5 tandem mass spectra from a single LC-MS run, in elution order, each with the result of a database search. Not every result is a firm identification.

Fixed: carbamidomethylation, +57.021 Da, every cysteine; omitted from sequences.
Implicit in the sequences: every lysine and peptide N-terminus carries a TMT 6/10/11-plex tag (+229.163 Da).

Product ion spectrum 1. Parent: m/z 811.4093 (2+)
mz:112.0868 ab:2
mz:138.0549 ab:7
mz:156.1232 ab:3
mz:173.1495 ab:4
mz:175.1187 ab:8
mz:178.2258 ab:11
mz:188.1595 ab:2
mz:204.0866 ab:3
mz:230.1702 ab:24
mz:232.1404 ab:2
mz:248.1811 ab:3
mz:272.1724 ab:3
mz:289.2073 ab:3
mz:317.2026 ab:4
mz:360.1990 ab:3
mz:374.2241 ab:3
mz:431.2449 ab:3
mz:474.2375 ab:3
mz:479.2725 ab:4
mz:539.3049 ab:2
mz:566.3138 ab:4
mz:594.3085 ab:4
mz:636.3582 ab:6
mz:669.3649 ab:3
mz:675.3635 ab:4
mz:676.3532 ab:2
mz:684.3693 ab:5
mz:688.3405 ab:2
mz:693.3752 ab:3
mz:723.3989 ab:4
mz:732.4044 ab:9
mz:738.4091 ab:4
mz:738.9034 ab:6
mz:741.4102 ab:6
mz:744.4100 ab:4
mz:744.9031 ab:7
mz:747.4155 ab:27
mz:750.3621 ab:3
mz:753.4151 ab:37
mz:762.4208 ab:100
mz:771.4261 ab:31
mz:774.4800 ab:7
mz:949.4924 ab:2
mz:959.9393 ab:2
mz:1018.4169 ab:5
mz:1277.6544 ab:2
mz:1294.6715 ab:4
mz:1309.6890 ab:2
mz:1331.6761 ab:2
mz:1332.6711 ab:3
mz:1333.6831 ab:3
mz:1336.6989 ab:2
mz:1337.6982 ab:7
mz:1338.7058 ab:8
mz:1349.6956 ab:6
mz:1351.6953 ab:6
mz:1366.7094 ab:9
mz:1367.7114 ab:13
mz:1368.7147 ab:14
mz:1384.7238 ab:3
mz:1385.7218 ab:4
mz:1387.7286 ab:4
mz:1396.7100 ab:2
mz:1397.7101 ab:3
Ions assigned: R-NH3 immonium = 112.0868 | y1 = 175.1187 | tag ion = 230.1702 | y2 = 232.1404 | a1 = 289.2073 | b1 = 317.2026 | y3 = 360.1990 | b2 = 374.2241 | b3 = 431.2449 | a4 = 566.3138 | b4 = 594.3085 | b10-H3PO4^2+ = 675.3635 | b6-H3PO4 = 750.3621 | p-H3PO4^2+ = 762.4208 | y5 = 774.4800
Suggested sequence: SGGYSS[+79.9663]GKQGR [low]; else SGGYS[+79.9663]SGKQGR [low]
Protein match: Protein disulfide-isomerase A6 (Pdia6, Q922R8); Precursor neutral mass: 1620.804 Da

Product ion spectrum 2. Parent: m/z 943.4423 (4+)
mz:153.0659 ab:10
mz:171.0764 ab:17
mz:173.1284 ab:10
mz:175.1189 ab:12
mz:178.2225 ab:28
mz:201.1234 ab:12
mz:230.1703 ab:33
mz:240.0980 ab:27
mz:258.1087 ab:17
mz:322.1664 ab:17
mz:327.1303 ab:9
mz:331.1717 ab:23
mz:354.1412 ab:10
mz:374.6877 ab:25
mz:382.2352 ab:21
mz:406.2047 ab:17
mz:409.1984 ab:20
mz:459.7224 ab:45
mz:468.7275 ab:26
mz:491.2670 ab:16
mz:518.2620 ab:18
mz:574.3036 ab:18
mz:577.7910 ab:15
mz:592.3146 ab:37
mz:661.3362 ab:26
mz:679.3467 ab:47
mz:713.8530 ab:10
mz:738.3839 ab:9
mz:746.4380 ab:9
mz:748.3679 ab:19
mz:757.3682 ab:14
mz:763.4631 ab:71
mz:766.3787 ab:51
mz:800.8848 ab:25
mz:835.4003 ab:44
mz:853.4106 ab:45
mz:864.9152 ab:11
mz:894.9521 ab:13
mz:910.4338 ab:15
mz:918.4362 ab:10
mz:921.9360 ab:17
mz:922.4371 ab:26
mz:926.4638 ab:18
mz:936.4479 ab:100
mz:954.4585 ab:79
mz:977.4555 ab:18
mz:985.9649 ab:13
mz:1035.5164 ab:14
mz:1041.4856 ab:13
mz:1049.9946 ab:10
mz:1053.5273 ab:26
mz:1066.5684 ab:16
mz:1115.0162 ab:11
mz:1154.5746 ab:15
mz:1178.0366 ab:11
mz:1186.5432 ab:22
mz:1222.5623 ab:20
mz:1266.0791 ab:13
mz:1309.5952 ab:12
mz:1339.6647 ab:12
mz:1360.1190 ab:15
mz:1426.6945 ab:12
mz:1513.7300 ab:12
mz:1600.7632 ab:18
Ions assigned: internal-TV-CO = 173.1284 | y1 = 175.1189 | internal-TV = 201.1234 | tag ion = 230.1703 | internal-EQ-H2O = 240.0980 | internal-EQ = 258.1087 | y3-H2O = 331.1717 | y5^2+ = 382.2352 | y4 = 406.2047 | b3 = 491.2670 | b4-H2O = 574.3036 | b4 = 592.3146 | b5-H2O = 661.3362 | b5 = 679.3467 | y12^2+ = 713.8530 | a6 = 738.3839 | y5-NH3 = 746.4380 | b6-H2O = 748.3679 | y13^2+ = 757.3682 | y5 = 763.4631 | b6 = 766.3787 | y14^2+ = 800.8848 | b7-H2O = 835.4003 | b7 = 853.4106 | y15^2+ = 864.9152 | y16^2+ = 921.9360 | y16^2+ 13C = 922.4371 | a8 = 926.4638 | b8-H2O = 936.4479 | b8 = 954.4585 | y17-NH3^2+ = 977.4555 | y17^2+ = 985.9649 | b9-H2O = 1035.5164 | y18-NH3^2+ = 1041.4856 | y18^2+ = 1049.9946 | b9 = 1053.5273 | y8 = 1066.5684 | b10 = 1154.5746 | y21-NH3^2+ = 1178.0366 | y21^2+ = 1186.5432 | y11 = 1339.6647 | y12 = 1426.6945 | y13 = 1513.7300 | y14 = 1600.7632
Suggested sequence: SSSTSSSTVTSSAGSEQQNQSSSGSESTDKGSSR [high]
Matched intensity: 76%; Protein match: RING1 and YY1-binding protein (Rybp, Q8CCI5); Precursor neutral mass: 3769.740 Da

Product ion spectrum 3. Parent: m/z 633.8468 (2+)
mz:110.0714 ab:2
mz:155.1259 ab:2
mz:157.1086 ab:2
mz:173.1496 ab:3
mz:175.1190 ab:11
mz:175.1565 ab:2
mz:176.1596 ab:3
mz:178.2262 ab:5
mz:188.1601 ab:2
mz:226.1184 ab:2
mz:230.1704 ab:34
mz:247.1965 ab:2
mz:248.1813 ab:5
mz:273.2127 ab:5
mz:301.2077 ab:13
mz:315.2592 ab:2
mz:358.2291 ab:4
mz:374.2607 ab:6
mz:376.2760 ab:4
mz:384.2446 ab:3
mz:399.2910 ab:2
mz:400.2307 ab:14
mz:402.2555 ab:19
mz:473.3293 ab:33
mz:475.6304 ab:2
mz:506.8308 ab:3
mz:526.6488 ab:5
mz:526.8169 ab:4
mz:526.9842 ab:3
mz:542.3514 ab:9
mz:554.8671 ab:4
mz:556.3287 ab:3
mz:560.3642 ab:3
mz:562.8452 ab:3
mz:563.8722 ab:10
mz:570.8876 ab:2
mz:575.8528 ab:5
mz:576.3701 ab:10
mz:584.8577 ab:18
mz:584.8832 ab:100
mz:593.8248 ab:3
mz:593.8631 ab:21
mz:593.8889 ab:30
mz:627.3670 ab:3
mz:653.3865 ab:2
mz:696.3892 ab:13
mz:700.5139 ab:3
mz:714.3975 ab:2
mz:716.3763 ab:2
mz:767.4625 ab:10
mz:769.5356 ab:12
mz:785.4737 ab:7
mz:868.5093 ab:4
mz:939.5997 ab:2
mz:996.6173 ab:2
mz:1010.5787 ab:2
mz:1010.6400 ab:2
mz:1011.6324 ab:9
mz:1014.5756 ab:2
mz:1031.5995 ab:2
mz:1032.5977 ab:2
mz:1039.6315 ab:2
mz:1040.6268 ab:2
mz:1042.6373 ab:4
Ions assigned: tag ion = 230.1704 | a1 = 273.2127 | b1 = 301.2077 | a2 = 374.2607 | y1 = 376.2760 | b2-H2O = 384.2446 | b2 = 402.2555 | y2 = 473.3293 | y3-H3PO4 = 542.3514 | p-H3PO4^2+ = 584.8577 | b4 = 627.3670 | b5-H3PO4 = 696.3892 | y5-H3PO4 = 767.4625 | y6-H3PO4 = 868.5093
Suggested sequence: ATPQS[+79.9663]PK [high]
Matched intensity: 34%; Protein match: Inner centromere protein (Incenp, Q9WU62); Precursor neutral mass: 1265.679 Da

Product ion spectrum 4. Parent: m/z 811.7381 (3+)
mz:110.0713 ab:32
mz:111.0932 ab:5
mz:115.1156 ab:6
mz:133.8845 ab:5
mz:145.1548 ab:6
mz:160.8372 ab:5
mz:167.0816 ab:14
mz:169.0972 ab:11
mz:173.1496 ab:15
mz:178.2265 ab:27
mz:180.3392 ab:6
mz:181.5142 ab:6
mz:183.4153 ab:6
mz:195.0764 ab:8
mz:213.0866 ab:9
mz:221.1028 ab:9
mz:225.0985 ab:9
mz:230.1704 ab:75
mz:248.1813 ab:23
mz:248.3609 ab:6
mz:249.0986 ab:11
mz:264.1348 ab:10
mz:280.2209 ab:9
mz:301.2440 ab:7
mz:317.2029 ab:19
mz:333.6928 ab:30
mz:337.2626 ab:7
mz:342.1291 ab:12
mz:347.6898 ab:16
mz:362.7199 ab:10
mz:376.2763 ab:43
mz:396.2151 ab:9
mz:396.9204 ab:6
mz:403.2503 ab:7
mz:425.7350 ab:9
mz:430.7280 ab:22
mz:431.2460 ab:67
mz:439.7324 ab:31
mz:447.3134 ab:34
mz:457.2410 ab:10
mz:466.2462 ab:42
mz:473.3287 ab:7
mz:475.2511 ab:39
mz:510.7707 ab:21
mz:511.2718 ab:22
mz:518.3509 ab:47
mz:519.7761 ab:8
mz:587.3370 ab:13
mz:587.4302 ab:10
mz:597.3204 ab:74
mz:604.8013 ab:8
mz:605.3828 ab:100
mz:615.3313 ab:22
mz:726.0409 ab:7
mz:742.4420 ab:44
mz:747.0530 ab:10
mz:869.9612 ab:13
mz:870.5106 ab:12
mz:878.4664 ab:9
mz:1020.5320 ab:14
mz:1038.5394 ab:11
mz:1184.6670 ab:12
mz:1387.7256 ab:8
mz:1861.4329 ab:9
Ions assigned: H immonium = 110.0713 | internal-HS = 225.0985 | tag ion = 230.1704 | b1 = 317.2029 | y5-H2O^2+ = 362.7199 | y1 = 376.2763 | a2 = 403.2503 | b2 = 431.2460 | y2 = 447.3134 | b3-NH3 = 511.2718 | y3 = 518.3509 | b4-H3PO4 = 597.3204 | y4 = 605.3828 | y5 = 742.4420 | y16^2+ = 869.9612 | b7-H3PO4 = 878.4664 | b9-H3PO4 = 1020.5320 | y10 = 1184.6670
Suggested sequence: SNPS[+79.9663]PPSAAMGSAVQHSAAK [fairly high]; else SNPSPPS[+79.9663]AAMGSAVQHSAAK [very low]
Matched intensity: 52%; Protein match: Nuclear pore complex protein Nup214 (Nup214, Q80U93); Precursor neutral mass: 2432.192 Da

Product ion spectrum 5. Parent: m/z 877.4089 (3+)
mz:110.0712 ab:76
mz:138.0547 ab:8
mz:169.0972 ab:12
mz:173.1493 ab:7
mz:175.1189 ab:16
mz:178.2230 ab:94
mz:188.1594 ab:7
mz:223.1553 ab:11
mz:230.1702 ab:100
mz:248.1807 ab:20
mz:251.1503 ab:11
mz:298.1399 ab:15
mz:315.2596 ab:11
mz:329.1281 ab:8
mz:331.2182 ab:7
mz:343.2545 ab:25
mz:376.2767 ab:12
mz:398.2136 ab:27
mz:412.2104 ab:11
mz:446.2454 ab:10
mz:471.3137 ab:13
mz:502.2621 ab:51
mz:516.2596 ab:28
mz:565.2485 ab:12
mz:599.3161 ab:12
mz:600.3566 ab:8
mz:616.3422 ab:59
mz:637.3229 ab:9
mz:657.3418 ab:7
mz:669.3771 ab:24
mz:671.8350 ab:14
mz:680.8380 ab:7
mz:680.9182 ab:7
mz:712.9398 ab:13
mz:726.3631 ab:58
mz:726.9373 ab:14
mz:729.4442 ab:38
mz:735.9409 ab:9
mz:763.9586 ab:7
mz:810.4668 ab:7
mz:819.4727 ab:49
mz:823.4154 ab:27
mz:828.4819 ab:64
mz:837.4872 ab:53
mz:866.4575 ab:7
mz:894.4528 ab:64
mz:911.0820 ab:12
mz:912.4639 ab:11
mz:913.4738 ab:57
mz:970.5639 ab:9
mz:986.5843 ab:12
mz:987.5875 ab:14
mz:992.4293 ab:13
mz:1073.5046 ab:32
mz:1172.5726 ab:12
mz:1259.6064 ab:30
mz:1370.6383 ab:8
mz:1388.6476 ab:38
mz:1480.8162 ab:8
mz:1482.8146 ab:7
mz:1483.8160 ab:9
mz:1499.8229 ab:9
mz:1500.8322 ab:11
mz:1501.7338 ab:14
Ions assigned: H immonium = 110.0712 | internal-PA = 169.0972 | y1 = 175.1189 | internal-HI-CO = 223.1553 | tag ion = 230.1702 | internal-HI = 251.1503 | internal-PAE = 298.1399 | internal-CPA = 329.1281 | a1 = 331.2182 | b2 = 446.2454 | y5-NH3 = 502.2621 | b9-H3PO4^2+ = 516.2596 | b9^2+ = 565.2485 | y6-NH3 = 599.3161 | y6 = 616.3422 | b11-H3PO4^2+ = 637.3229 | b5 = 657.3418 | b12-H3PO4^2+ = 680.8380 | b6-H3PO4 = 726.3631 | b7-H3PO4 = 823.4154 | b8-H3PO4 = 894.4528 | y9 = 913.4738 | b8 = 992.4293 | y10 = 1073.5046 | y11 = 1172.5726 | y12 = 1259.6064 | y13-H2O = 1370.6383 | y13 = 1388.6476 | y14 = 1501.7338
Suggested sequence: ESGPGS[+79.9663]PAHIESVCPAEPVSASR [high]
Matched intensity: 55%; Protein match: Histone-lysine N-methyltransferase 2A (Kmt2a, P55200); Precursor neutral mass: 2629.205 Da

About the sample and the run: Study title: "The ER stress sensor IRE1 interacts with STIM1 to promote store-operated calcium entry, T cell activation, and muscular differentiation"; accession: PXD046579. The sample analysed here came from Mus musculus. Conditions of this sample: strain: mouse embryonic fibroblasts; material: cells; medium: 25 mM glucose medium; extract: Fe-NTA phosphopeptide enrichment; mixed genotypes: IRE1 knockout and IRE1 knockout with IRE1-HA re-expression. Protein cleavage by trypsin. The fragmentation method was HCD, and the measurements were made on Orbitrap Fusion Lumos.